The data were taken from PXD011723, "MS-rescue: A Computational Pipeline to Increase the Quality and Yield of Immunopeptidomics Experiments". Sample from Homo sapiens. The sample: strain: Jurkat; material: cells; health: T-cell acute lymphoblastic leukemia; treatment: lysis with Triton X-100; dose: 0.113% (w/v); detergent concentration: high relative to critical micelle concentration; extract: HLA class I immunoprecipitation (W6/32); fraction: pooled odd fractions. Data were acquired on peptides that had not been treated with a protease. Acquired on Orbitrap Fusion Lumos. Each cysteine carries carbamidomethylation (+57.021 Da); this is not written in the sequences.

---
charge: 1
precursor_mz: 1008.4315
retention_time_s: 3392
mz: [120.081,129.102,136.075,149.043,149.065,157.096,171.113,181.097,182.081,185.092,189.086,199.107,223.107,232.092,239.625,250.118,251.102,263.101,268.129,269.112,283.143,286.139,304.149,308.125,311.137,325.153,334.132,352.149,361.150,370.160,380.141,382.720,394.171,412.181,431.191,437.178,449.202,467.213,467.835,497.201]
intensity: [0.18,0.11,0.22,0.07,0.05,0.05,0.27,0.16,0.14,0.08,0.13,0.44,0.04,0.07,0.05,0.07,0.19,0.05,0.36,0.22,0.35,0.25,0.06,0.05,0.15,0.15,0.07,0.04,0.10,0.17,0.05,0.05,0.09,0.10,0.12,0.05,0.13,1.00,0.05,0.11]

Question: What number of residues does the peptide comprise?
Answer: A total of 9 residues.

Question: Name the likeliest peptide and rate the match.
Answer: FYSGSPTSY
Est. probability: 99%

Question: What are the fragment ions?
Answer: {"120.08": "F immonium", "136.08": "Y immonium", "157.10": "internal SP-CO", "171.11": "internal PT-CO", "181.10": "internal PT-H2O", "182.08": "y1", "185.09": "internal SP", "189.09": "internal TS", "199.11": "internal PT", "232.09": "internal SGS", "251.10": "y2-H2O", "268.13": "internal SPT-H2O", "269.11": "y2", "283.14": "a2", "286.14": "internal SPT", "308.13": "internal YSG", "311.14": "b2", "352.15": "y3-H2O", "370.16": "y3", "437.18": "b4-H2O", "449.20": "y4-H2O", "467.21": "y4"}

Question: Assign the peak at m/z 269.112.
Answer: The identity of the m/z 269.112 peak is y2: the last 2 residues (SY), charge 1+.

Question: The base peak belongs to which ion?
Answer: The identity of the m/z 467.213 peak is y4: the last 4 residues (PTSY), charge 1+.

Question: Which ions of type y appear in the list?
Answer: y1, y2, y3 and y4.